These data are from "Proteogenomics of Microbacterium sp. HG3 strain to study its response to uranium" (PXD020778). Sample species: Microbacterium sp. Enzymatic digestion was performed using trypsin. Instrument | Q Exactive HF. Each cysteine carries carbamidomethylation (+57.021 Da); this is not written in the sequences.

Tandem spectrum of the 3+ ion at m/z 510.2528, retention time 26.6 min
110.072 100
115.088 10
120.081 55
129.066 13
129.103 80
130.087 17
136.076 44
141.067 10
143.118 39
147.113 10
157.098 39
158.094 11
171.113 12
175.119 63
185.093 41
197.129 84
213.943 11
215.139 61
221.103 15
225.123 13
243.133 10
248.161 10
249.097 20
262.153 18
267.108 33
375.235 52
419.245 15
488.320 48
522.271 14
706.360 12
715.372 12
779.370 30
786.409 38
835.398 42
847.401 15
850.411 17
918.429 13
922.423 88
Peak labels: {"y1 +R": 175.119, "y2 +S": 262.153, "y3 +L": 375.235, "y4 +M(ox)": 522.271, "y7 +DAA": 779.370, "y8 +A": 850.411, "b2 +EL": 243.133, "y1-NH3": 158.094, "y7-CH4SO": 715.372, "y8-CH4SO": 786.409, "b2-H2O": 225.123, "b8-H2O": 847.401, "b9-H2O": 918.429, "a2": 215.139, "imm(H)": 110.072}
Possible identities:
1) ELAVEHADAAM(ox)LSR - 99%
Modified residues: oxidation on M11; Formula: C63H105N19O23S; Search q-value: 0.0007